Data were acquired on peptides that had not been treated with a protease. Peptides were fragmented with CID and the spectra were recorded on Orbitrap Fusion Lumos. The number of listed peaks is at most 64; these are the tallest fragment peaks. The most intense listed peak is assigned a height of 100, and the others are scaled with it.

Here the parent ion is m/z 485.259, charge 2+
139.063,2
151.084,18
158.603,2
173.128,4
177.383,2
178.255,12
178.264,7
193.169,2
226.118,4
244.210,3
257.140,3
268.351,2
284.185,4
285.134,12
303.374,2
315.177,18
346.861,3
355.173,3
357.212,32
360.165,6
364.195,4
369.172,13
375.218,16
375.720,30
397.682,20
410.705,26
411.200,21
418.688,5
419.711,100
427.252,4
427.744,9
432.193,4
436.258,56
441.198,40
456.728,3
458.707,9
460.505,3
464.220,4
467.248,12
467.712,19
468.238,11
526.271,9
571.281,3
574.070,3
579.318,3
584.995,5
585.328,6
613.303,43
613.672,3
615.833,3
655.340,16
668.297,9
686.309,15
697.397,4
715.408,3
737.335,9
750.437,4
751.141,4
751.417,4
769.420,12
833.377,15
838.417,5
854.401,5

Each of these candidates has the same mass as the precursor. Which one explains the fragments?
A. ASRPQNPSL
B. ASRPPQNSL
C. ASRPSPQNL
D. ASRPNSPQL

D fits best. Per candidate, the matched b and y ions number 4 for A, 4 for B, 4 for C and 7 for D.

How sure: 90%
Labelled peaks:
- b3, 315.177
- y3, 357.212
- b8-H2O 2+, 410.705
- b8-NH3 2+, 411.200
- b8 2+, 419.711
- b5, 526.271
- b6, 613.303
- y6, 655.340
- b8, 838.417